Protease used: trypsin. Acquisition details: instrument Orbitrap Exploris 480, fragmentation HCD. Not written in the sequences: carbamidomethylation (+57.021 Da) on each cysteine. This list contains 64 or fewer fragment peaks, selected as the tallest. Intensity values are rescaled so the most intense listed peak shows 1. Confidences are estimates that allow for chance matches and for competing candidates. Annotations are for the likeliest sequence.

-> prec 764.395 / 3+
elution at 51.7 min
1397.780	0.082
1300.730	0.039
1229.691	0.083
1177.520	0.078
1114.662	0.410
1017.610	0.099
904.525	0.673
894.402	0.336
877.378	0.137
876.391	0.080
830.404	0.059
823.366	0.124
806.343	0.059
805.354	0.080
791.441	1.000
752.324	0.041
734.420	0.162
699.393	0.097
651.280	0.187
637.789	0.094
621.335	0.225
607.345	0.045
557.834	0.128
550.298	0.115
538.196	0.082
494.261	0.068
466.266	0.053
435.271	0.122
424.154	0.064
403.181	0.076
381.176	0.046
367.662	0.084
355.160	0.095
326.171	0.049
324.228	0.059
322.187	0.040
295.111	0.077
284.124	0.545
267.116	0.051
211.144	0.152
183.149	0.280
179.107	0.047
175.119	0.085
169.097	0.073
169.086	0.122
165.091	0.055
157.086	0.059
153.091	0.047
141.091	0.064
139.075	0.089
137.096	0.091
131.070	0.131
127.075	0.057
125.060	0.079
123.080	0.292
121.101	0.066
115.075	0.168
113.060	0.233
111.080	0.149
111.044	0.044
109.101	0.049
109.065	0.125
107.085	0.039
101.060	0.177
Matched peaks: 169.10 [AP internal], 175.12 [y1], 183.15 [PI-CO internal], 211.14 [PI internal], 267.12 [a2], 284.12 [PAD internal], 295.11 [b2], 322.19 [y2], 324.23 [PIL internal], 326.17 [DPI internal], 355.16 [APAD internal], 381.18 [PADP internal], 424.15 [b3], 435.27 [y3], 494.26 [PADPI internal], 538.20 [b4], 550.30 [y4], 557.83 [y10 2+], 607.35 [PADPIL internal], 621.34 [y5], 651.28 [b5], 699.39 [y13 2+], 734.42 [y6], 752.32 [b6], 791.44 [y7], 805.35 [b7-H2O], 806.34 [b7-NH3], 823.37 [b7], 830.40 [b8-CH4SO], 876.39 [b8-H2O], 877.38 [b8-NH3], 894.40 [b8], 904.53 [y8], 1017.61 [y9], 1114.66 [y10], 1177.52 [b11], 1229.69 [y11], 1300.73 [y12], 1397.78 [y13]
Sequence: M[Oxidation]FENITAAPADPILGLADLFR, high, 99%
Elemental formula: C104H163N25O31S | Theoretical neutral mass: 2290.1668 Da | Cleavages seen: 19 of 20 | Observed mass: 2290.163 Da | Stretches of unproven order: M1-F2